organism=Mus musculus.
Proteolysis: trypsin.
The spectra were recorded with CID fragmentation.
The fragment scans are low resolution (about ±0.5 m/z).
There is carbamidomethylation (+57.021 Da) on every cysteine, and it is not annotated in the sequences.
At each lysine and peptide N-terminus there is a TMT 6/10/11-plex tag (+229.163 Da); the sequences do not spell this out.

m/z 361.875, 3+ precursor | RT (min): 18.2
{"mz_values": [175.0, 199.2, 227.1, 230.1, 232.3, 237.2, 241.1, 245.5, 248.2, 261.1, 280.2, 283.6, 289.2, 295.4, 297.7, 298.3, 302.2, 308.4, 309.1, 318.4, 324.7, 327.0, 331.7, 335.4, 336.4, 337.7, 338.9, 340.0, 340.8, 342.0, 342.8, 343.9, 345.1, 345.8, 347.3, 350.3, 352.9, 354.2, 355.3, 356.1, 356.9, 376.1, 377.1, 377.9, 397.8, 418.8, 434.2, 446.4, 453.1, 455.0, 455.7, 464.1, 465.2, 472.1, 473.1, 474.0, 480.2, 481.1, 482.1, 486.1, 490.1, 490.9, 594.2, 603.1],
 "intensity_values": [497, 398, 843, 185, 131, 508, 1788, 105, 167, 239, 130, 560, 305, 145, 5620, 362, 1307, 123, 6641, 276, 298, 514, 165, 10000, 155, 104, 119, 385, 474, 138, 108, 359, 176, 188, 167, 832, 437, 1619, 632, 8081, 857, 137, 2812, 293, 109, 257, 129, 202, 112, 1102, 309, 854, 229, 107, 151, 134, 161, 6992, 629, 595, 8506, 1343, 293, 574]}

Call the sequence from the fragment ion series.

Since the precursor at m/z 361.875 has charge 3+, its neutral mass is 1082.603 Da.

y ions, from the C-terminus, starting at water plus a proton (19.018):
y1 175.0: +156.0 = R
y3 377.1: +202.1 = a gap that fits A + M, or D + S, or T + T (order open)
y4 490.1: +113.0 = L/I
y5 603.1: +113.0 = L/I
The whole peptide (MH+) lies 480.5 above the last y ion, matching a gap that fits H + N, after taking off the terminal +229.16 (order open)

b ions read from the N-terminal end; the starting point is a proton (1.007):
b1 343.9: +342.9 = N with the terminal +229.16
b2 481.1: +137.2 = H
b3 594.2: +113.1 = L/I

Reading, N- to C-terminus: NHLL<202.1>R (unresolved stretches are given as masses). Read L as L or I.

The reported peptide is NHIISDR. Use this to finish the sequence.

The gap of 202.1 is SD, calculated 202.059.
Total: 1082.604 Da calculated, 1082.603 Da from the precursor.

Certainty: 98%
Peak assignments:
- y1+, 175.0
- b2++, 241.1
- b3++, 297.7
- y5++, 302.2
- b1+, 343.9
- b4++, 354.2
- precursor-H2O+++, 356.1
- y3+, 377.1
- y3+ isotope, 377.9
- b6++, 455.0
- b2-NH3+, 464.1
- b2-NH3+ isotope, 465.2
- b2+, 481.1
- b2+ isotope, 482.1
- y4+, 490.1
- y4+ isotope, 490.9
- b3+, 594.2
- y5+, 603.1